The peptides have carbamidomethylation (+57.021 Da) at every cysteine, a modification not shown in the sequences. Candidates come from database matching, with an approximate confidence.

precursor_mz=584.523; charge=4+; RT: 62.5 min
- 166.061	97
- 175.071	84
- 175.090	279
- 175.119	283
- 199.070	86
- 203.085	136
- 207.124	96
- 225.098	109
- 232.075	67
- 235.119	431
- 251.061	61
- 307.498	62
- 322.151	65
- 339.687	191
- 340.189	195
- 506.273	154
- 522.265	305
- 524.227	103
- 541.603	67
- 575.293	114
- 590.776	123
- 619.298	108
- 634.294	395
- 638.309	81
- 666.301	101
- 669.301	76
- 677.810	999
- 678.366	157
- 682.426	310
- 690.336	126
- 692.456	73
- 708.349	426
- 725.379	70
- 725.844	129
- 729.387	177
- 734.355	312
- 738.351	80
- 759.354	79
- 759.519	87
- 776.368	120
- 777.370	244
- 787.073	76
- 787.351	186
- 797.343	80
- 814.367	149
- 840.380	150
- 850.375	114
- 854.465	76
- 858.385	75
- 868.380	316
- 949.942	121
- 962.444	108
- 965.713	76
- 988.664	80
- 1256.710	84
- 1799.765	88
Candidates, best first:
#1 MAPHSLACISSSNWDRPYSR | secure, 99%
Theoretical neutral mass: 2334.0634 Da | Share of listed intensity explained: 70% | Cleavages seen: 11 of 19 | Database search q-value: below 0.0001 | Protein match: Glycine cleavage system P protein (gldc, A0A8C4I757) | Position in protein: 958-977 | Taxon: Dicentrarchus labrax | Precursor neutral mass: 2334.063 Da
Fragment assignments: 175.119 = y1, 522.265 = y4, 678.366 = y5, 339.687 = y5 2+, 590.776 = y9 2+, 634.294 = y10 2+, 677.810 = y11 2+, 734.355 = y12 2+, 814.367 = y13 2+, 949.942 = y16 2+, 203.085 = b2, 524.227 = b5, 708.349 = b7, 868.380 = b8, 776.368 = y6-NH3, 962.444 = y7-NH3, 669.301 = y11-NH3 2+, 725.844 = y12-NH3 2+, 619.298 = b6-H2O, 690.336 = b7-H2O, 850.375 = b8-H2O, 175.090 = a2, 840.380 = a8, 175.071 = int SS, 207.124 = int PH-CO, 225.098 = int HS, 232.075 = int AC, 235.119 = int PH, 322.151 = int PHS, 506.273 = int PHSLA, 666.301 = int PHSLAC

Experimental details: Species of origin: Dicentrarchus labrax. The sample: material: liver; time: 85 days of feeding. Digestion was done with trypsin. The measurements were made on Q Exactive.